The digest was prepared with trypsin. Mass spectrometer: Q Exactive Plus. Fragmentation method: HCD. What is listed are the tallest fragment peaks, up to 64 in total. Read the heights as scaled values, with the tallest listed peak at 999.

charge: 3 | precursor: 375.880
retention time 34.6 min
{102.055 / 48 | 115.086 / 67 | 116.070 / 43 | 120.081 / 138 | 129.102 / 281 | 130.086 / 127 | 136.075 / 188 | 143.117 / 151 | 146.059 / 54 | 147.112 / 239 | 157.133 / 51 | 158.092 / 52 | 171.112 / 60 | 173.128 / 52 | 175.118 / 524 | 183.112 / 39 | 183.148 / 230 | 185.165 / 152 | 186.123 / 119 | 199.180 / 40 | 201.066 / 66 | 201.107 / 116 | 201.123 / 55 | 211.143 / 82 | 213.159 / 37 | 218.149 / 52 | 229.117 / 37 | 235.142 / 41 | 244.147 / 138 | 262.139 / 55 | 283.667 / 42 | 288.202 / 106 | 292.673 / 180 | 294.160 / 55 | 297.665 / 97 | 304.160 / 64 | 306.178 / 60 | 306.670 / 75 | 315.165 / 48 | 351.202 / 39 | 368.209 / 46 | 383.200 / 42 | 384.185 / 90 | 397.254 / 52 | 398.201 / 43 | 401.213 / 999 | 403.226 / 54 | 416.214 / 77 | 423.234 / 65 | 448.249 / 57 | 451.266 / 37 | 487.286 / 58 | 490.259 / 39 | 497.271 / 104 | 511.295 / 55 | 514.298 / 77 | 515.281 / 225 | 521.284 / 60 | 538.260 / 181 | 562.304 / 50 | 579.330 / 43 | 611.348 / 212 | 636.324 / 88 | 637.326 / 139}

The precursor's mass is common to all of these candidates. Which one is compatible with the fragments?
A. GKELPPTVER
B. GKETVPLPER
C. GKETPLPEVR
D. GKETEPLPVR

B
Matches (b and y ions) = 5 for A, 12 for B, 5 for C and 4 for D.

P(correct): 99%
Marked peaks: y_3+ at 401.213 | y_1+ at 175.118 | int(PL-CO) at 183.148 | b_5+ at 515.281 | y_5+ at 611.348 | b_2+ at 186.123 | y_3++ at 201.107 | b_5-H2O+ at 497.271 | b_6-H2O++ at 297.665 | y_3-NH3+ at 384.185 | int(PL) at 211.143 | b_4+ at 416.214 | y_4+ at 514.298 | b_6++ at 306.670 | y_2+ at 304.160 | y_5++ at 306.178 | a_5+ at 487.286 | int(TV) at 201.123 | b_8-NH3++ at 403.226 | int(TV-CO) at 173.128 | y_1-NH3+ at 158.092 | b_3+ at 315.165 | E immonium at 102.055 | b_4-H2O+ at 398.201 | y_3-H2O+ at 383.200 | int(TV-H2O) at 183.112